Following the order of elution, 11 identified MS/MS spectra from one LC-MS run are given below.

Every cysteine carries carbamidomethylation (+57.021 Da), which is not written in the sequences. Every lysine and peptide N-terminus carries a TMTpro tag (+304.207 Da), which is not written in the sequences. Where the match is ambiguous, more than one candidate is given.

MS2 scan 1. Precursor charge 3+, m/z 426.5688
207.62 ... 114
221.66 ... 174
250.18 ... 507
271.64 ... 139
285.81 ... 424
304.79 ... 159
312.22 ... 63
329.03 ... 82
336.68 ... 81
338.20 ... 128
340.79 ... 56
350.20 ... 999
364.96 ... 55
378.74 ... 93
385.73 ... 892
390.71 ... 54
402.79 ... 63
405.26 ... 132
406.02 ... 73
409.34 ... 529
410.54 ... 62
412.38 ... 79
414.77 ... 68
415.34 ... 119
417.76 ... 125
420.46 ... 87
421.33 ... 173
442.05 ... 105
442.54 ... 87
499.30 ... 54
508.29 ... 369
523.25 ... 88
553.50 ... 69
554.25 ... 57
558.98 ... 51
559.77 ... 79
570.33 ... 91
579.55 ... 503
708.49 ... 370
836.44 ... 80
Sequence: HGAEAVAYR, high
Calculated monoisotopic mass: 1276.6849 Da; Mass error: -0.2 ppm; Backbone bonds with an ion: 7 of 8; Observed mass: 1276.685 Da; Stretches of unproven order: Y8-R9
Peaks accounted for: 221.66 is b1(2+), 250.18 is b2(2+), 285.81 is b3(2+), 338.20 is y2, 350.20 is b4(2+), 385.73 is b5(2+), 409.34 is y3, 410.54 is y3 13C, 442.54 is b1, 499.30 is b2, 508.29 is y4, 570.33 is b3, 579.55 is y5, 708.49 is y6, 836.44 is y8

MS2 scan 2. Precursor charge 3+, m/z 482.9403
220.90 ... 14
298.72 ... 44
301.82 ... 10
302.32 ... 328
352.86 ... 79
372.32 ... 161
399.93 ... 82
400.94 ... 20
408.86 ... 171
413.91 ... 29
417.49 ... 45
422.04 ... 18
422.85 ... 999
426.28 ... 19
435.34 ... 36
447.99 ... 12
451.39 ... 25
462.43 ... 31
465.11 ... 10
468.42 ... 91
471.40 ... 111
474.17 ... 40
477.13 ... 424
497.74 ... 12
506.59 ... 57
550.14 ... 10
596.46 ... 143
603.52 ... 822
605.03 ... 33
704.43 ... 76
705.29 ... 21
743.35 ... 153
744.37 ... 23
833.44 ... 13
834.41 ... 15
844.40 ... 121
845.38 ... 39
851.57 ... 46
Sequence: YQFTPAFLR, high
Calculated monoisotopic mass: 1445.7992 Da; Mass error: -0.1 ppm; Backbone bonds with an ion: 6 of 8; Observed mass: 1445.799 Da; Stretches of unproven order: F7-R9
Peaks accounted for: 302.32 is y5(2+), 352.86 is y6(2+), 372.32 is b3(2+), 413.91 is b4-H2O(2+), 422.85 is b4(2+), 435.34 is y3, 462.43 is b5-H2O(2+), 468.42 is b1, 471.40 is b5(2+), 477.13 is parent-H2O(3+), 506.59 is y4, 596.46 is b2, 603.52 is y5, 704.43 is y6, 705.29 is y6 13C, 743.35 is b3, 744.37 is b3 13C, 844.40 is b4, 845.38 is b4 13C, 851.57 is y7

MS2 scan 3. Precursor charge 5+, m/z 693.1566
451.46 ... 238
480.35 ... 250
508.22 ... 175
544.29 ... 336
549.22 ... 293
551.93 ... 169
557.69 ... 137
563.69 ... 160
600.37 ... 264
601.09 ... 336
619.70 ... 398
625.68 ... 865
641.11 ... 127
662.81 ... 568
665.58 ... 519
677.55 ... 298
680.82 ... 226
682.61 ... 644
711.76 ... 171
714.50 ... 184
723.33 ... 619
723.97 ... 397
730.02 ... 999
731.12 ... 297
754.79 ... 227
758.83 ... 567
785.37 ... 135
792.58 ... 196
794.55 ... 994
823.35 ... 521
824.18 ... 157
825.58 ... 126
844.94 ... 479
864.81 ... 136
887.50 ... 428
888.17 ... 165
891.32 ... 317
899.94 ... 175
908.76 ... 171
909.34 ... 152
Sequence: VPTHIVDYSEAEQTEEELQEEIHK, fairly high
Calculated monoisotopic mass: 3460.7495 Da; Mass error: -0.8 ppm; Backbone bonds with an ion: 9 of 23; Observed mass: 3460.747 Da; Stretches of unproven order: V1-E10, E17-Q19, E20-H23
Peaks accounted for: 451.46 is y1, 480.35 is y5(2+), 665.58 is y8(2+), 723.33 is b10(2+), 730.02 is y9(2+), 758.83 is b11(2+), 794.55 is y10(2+), 823.35 is b12(2+), 887.50 is b13(2+), 909.34 is y12(2+)

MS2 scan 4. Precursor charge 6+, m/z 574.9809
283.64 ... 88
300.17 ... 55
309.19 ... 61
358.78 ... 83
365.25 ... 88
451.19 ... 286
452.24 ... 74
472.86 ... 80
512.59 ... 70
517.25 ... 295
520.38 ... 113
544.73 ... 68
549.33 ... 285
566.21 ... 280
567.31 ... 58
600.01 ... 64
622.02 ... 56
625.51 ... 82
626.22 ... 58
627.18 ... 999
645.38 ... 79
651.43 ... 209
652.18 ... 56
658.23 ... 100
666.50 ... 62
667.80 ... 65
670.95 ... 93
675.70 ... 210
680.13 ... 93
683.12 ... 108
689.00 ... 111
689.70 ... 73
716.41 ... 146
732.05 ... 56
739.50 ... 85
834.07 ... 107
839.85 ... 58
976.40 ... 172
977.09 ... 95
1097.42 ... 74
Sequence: QSPVDIDTATAQHDPALQPLLISYDK, fairly high
Calculated monoisotopic mass: 3443.8433 Da; Mass error: -0.5 ppm; Backbone bonds with an ion: 8 of 25; Observed mass: 3443.842 Da; Stretches of unproven order: Q1-S2, P3-V4, D5-I6, D7-A16, L17-Q18, P19-S23
Peaks accounted for: 283.64 is y2(2+), 358.78 is b4(2+), 365.25 is y3(2+), 451.19 is y1, 452.24 is y1 13C, 472.86 is b6(2+), 520.38 is b2, 549.33 is y2-NH3, 566.21 is y2, 567.31 is y2 13C, 627.18 is y8(2+), 716.41 is b4, 976.40 is b16(2+)

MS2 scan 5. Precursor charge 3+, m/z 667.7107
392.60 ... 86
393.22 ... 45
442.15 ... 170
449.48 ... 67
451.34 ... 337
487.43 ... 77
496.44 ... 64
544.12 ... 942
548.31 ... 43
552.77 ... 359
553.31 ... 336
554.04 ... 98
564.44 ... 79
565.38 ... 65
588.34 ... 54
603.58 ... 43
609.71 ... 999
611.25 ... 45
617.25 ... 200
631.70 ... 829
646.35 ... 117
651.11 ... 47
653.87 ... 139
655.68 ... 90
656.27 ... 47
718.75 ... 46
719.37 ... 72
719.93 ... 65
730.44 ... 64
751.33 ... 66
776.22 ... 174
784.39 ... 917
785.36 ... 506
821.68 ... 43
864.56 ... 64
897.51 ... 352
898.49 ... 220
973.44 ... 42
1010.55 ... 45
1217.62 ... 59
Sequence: ALQLCTLLPYYSVR, fairly high
Calculated monoisotopic mass: 2000.1090 Da; Mass error: +0.7 ppm; Backbone bonds with an ion: 6 of 13; Observed mass: 2000.110 Da; Stretches of unproven order: A1-Q3, C5-T6, P9-S12, V13-R14
Peaks accounted for: 392.60 is y6(2+), 449.48 is y7(2+), 544.12 is b7-H2O(2+), 552.77 is b7(2+), 609.71 is b8(2+), 617.25 is b3, 730.44 is b4, 784.39 is y6, 785.36 is y6 13C, 864.56 is b12(2+), 897.51 is y7, 898.49 is y7 13C, 973.44 is b6-H2O, 1010.55 is y8, 1217.62 is b8

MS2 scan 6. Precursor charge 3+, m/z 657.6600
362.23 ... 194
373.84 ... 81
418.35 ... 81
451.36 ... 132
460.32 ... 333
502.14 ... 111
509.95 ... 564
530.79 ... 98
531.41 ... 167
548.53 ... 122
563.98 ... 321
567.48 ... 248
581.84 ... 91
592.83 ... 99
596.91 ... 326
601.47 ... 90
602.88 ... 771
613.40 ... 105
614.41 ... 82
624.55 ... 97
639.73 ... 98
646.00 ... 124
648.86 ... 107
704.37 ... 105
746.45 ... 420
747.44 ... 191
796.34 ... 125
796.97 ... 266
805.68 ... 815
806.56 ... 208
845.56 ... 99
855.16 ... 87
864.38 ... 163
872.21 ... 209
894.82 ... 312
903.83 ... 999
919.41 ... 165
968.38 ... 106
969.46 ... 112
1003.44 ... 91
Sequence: LLQSPCPFCDSPVF, fairly high
Calculated monoisotopic mass: 1969.9602 Da; Mass error: -1.1 ppm; Backbone bonds with an ion: 8 of 13; Observed mass: 1969.958 Da; Stretches of unproven order: Q3-S4, P5-C6, P7-F8, D10-S11, P12-V13
Peaks accounted for: 362.23 is y3, 418.35 is b1, 531.41 is b2, 563.98 is y5, 624.55 is b8(2+), 704.37 is b9(2+), 746.45 is b4, 747.44 is b4 13C, 796.34 is b11-H2O(2+), 805.68 is b11(2+), 903.83 is b13(2+), 968.38 is y8, 1003.44 is b6

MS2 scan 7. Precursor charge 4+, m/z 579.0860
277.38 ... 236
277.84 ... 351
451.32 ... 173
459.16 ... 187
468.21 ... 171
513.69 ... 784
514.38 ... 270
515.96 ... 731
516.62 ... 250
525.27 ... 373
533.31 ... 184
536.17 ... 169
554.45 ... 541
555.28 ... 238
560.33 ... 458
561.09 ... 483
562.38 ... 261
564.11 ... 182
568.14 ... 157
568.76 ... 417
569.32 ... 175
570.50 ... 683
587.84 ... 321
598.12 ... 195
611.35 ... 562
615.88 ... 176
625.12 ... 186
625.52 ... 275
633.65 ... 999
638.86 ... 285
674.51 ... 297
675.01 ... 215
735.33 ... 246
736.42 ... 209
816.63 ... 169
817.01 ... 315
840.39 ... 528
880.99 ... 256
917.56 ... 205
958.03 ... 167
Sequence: VLAFLSLAEVGQVAGPGPQR, fairly high
Calculated monoisotopic mass: 2312.3177 Da; Mass error: -1.2 ppm; Backbone bonds with an ion: 9 of 19; Observed mass: 2312.315 Da; Stretches of unproven order: V1-F4, L5-L7, G11-V13, P16-G17, P18-R20
Peaks accounted for: 277.84 is y5(2+), 533.31 is y11(2+), 554.45 is y5, 555.28 is y5 13C, 560.33 is a3, 570.50 is b3-H2O, 598.12 is y12(2+), 611.35 is y6, 633.65 is y13(2+), 674.51 is b10(2+), 735.33 is b4, 816.63 is b13(2+), 880.99 is b15(2+), 917.56 is b6-H2O, 958.03 is b17(2+)

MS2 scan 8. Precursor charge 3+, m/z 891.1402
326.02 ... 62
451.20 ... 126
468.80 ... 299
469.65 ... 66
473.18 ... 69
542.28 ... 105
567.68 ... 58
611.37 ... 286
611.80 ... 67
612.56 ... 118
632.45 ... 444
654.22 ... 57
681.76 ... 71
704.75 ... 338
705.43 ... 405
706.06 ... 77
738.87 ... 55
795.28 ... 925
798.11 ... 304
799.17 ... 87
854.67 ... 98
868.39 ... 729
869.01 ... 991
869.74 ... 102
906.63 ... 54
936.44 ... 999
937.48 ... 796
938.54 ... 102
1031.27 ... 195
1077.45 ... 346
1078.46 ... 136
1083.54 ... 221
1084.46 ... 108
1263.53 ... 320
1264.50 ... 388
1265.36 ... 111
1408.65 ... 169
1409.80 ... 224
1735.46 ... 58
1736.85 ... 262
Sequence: VTTPSTWWPDLFPDICK, fairly high
Calculated monoisotopic mass: 2670.4013 Da; Mass error: -0.9 ppm; Backbone bonds with an ion: 7 of 16; Observed mass: 2670.399 Da; Stretches of unproven order: V1-W7, P9-D10, P13-I15
Peaks accounted for: 451.20 is y1, 468.80 is y5(2+), 542.28 is y6(2+), 611.37 is y2, 632.45 is b8(2+), 704.75 is y9(2+), 738.87 is b10(2+), 795.28 is b11(2+), 798.11 is y10(2+), 868.39 is b12(2+), 936.44 is y5, 1031.27 is b15(2+), 1077.45 is b7, 1078.46 is b7 13C, 1083.54 is y6, 1084.46 is y6 13C, 1263.53 is b8, 1408.65 is y9

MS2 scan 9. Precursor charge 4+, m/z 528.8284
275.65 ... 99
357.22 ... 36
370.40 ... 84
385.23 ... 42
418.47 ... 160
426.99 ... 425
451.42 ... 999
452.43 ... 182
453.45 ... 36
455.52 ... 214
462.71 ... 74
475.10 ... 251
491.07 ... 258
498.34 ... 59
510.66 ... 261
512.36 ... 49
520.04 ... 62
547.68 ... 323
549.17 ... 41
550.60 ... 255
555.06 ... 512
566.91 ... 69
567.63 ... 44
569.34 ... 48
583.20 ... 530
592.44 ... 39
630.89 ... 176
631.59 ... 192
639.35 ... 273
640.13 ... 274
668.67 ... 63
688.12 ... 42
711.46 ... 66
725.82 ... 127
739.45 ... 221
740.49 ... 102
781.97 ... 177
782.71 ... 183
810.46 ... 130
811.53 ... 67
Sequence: LSSFIGAIAIGDLVK, high
Calculated monoisotopic mass: 2111.2851 Da; Mass error: -0.3 ppm; Backbone bonds with an ion: 10 of 14; Observed mass: 2111.284 Da; Stretches of unproven order: I5-G6, I10-D12
Peaks accounted for: 418.47 is b1, 451.42 is y1, 452.43 is y1 13C, 455.52 is b6(2+), 475.10 is y6(2+), 491.07 is b7(2+), 510.66 is y7(2+), 547.68 is b8(2+), 550.60 is y2, 566.91 is y8(2+), 583.20 is b9(2+), 592.44 is b3, 725.82 is b12(2+), 739.45 is b4, 740.49 is b4 13C, 781.97 is b13(2+)

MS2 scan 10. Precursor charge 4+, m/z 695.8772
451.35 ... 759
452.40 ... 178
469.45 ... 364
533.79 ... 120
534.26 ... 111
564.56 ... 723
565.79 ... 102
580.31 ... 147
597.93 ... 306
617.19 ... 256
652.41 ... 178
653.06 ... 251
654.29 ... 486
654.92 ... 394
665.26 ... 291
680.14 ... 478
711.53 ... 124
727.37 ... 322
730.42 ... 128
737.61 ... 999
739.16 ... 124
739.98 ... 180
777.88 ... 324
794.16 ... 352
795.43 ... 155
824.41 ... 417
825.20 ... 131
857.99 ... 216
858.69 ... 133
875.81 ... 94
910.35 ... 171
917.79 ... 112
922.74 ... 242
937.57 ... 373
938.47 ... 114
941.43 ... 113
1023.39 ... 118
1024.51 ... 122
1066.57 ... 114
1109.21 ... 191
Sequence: MGMSIIEQLDPVSFSNYLK, high
Calculated monoisotopic mass: 2779.4786 Da; Mass error: +0.4 ppm; Backbone bonds with an ion: 10 of 18; Observed mass: 2779.480 Da; Stretches of unproven order: M1-S4, P11-N16
Peaks accounted for: 451.35 is y1, 452.40 is y1 13C, 469.45 is b6(2+), 564.56 is y2, 654.29 is b9(2+), 680.14 is y9(2+), 711.53 is b4, 727.37 is y3, 737.61 is y10(2+), 794.16 is y11(2+), 824.41 is b5, 857.99 is y12(2+), 922.74 is y13(2+), 937.57 is b6, 938.47 is b6 13C, 1066.57 is b7, 1109.21 is b17(2+)

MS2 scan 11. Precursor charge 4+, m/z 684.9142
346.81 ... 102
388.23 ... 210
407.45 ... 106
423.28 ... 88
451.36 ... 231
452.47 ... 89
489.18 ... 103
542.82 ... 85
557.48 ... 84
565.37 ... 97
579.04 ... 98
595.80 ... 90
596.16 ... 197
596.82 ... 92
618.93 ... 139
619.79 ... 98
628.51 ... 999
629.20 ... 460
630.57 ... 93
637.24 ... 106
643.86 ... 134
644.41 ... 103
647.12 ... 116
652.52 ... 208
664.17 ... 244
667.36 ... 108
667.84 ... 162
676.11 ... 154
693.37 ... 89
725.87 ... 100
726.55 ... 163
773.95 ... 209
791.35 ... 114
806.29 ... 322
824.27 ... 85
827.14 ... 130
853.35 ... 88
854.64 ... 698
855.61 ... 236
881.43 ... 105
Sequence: ALAMTALDVIFKPALLEGVR, fairly high
Calculated monoisotopic mass: 2735.6269 Da; Mass error: +0.3 ppm; Backbone bonds with an ion: 5 of 19; Observed mass: 2735.628 Da; Stretches of unproven order: A1-L7, D8-V9, P13-R20
Peaks accounted for: 652.52 is b10(2+), 725.87 is b11(2+), 773.95 is y11(2+), 854.64 is y8, 855.61 is y8 13C, 881.43 is y13(2+)

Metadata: Sample source (organism): Mus musculus. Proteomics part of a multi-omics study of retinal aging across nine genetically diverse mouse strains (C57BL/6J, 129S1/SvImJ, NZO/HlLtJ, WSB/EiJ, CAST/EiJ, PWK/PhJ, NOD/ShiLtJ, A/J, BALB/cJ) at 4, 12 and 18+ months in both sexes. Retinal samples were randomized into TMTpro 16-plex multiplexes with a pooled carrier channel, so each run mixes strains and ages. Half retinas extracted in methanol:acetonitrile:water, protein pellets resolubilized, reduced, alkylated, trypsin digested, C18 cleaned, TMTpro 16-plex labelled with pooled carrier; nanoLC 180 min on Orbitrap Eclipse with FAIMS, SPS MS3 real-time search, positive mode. Recorded for this sample: material: retina; mixed conditions: nine mouse strains at 4, 12 and 18 months, both sexes, plus pooled carrier channel. The protease here was trypsin. How were the spectra acquired? On Orbitrap Eclipse, using CID. Fragments were measured at unit resolution, so match them within 0.5 m/z.